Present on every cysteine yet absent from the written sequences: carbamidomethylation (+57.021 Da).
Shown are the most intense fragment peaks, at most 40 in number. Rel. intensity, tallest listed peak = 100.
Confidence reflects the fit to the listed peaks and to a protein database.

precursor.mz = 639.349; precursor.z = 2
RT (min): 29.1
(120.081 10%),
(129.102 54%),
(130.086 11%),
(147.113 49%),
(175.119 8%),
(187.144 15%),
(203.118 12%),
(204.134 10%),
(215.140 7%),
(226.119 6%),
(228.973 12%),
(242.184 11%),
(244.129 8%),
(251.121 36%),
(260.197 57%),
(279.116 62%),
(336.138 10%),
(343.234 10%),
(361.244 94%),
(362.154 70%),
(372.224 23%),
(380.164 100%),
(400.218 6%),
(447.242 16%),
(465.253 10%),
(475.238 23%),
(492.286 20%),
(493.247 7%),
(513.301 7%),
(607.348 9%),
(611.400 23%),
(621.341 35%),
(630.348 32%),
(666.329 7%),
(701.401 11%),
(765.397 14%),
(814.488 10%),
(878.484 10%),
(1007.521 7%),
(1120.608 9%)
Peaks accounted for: a2 (129.102) | y1 (147.113) | parent-H2O^2 (630.348) | y4 (372.224) | y7 (765.397) | y7-CH4SO (701.401) | y1-NH3 (130.086) | y8 (878.484) | F immonium (120.081) | y8-CH4SO (814.488) | y2 (204.134) | parent-CH4SO^2 (607.348) | a3 (244.129) | b5 (513.301) | y6 (666.329) | internal PAG (226.119) | b4 (400.218)
Interpretation: VGDKIVFM(ox)PAGK 99%
Mods: oxidation on M8; Molecular formula: C58H96N14O16S; Monoisotopic mass: 1276.6849 Da

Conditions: The sample: organism: Metallosphaera javensis; material: whole cells; treatment: none (host monoculture). Cleavage enzyme: trypsin. Fragmentation: HCD; instrument: Orbitrap Exploris 480.